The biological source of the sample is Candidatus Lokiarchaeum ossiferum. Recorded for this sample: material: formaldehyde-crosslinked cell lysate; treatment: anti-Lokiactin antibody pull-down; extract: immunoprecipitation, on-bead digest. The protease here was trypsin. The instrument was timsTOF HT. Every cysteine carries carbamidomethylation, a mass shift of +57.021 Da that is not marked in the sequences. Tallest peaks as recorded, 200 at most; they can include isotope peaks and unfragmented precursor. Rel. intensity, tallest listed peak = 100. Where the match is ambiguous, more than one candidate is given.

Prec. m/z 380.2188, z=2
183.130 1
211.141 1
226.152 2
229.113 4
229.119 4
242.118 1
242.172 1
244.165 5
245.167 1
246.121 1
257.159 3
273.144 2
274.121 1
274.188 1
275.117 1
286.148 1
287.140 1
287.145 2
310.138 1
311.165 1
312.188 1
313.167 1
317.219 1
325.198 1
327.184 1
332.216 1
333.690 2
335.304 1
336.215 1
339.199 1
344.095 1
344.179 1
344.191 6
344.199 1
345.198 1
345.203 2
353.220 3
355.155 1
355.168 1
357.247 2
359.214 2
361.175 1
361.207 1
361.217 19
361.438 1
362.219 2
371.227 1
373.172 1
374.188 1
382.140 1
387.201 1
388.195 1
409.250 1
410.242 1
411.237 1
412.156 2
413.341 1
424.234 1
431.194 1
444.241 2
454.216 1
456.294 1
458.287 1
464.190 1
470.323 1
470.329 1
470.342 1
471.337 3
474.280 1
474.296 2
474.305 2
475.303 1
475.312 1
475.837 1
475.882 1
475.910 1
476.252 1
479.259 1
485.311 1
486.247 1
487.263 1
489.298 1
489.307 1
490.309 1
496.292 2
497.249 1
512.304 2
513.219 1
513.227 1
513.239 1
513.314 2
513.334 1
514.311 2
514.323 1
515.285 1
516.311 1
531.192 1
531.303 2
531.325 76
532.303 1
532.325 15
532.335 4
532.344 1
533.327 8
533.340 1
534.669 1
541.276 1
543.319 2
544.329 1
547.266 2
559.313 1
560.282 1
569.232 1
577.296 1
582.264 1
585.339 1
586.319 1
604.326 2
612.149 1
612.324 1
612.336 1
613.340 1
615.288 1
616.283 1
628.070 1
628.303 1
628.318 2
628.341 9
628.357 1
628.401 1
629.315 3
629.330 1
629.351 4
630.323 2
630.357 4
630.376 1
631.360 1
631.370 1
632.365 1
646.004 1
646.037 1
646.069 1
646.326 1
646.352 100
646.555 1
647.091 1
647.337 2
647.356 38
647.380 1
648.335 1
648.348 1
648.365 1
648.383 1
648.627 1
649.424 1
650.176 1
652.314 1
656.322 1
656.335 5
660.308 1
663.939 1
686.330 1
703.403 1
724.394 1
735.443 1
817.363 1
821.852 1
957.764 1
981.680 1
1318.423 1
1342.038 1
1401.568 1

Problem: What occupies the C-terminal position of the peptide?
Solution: Arginine, i.e. R.

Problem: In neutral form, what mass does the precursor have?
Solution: That works out to 758.423 Da: (m/z − 1.00728) × 2.

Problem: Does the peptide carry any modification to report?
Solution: No, nothing to report.

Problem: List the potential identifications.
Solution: LDGISVR
Reliability: 99%
Also possible: none found

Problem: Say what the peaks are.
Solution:
- y2, 274.188
- y3, 361.217
- y4, 474.305
- y5, 531.325
- y6, 646.352
- b2, 229.119
- y2-NH3, 257.159
- y3-NH3, 344.191
- y4-H2O, 456.294
- y5-H2O, 513.314
- y6-H2O, 628.341
- y6-NH3, 629.330
- internal DGIS, 373.172
- y3-NH3 13C, 345.198
- y3 13C, 362.219
- y4 13C, 475.312
- y5-H2O 13C, 514.323
- y5 13C, 532.325
- y5 13C2, 533.327